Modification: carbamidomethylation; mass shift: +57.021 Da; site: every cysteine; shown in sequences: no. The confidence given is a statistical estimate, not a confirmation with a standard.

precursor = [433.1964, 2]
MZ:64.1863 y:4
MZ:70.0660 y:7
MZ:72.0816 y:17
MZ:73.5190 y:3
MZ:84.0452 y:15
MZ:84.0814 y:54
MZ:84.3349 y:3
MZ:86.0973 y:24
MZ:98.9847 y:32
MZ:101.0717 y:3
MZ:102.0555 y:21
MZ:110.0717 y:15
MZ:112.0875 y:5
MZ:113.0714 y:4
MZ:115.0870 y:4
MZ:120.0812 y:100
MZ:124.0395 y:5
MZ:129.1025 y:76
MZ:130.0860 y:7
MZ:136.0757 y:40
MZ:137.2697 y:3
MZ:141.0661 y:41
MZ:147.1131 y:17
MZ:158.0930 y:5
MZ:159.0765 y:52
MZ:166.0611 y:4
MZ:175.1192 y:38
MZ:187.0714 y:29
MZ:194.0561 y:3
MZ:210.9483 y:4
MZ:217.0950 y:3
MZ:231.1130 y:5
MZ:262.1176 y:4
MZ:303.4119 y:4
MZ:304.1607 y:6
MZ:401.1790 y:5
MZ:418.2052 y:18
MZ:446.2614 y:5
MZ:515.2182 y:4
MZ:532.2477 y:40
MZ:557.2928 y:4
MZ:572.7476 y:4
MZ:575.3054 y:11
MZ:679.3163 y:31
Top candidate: GEFNNER, high
Modified residues: none
Formula: C35H52N12O14
Monoisotopic mass: 864.3726 Da
Intensity explained: 48%
Source protein: Sodium/potassium-transporting ATPase subunit beta (ATP1B1, A0ABI7W9M3)
Protein's organism: Felis catus
Neutral mass: 864.378 Da
Identified fragments:
* 175.12 = y1+
* 304.16 = y2+
* 418.21 = y3+
* 532.25 = y4+
* 679.32 = y5+
* 187.07 = b2+
* 158.09 = y1-NH3+
* 401.18 = y3-NH3+
* 515.22 = y4-NH3+
* 159.08 = a2+
* 262.12 = int FN
* 84.05 = imm E-H2O
* 102.06 = imm E
* 112.09 = imm R-NH3
* 120.08 = imm F

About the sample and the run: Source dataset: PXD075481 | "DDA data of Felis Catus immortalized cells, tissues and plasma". Species of origin: Felis catus. Conditions of this sample: material: brain tissue; health: healthy. Digestion of the proteins employed trypsin. Tandem mass spectra were obtained on Q Exactive HF by means of HCD fragmentation.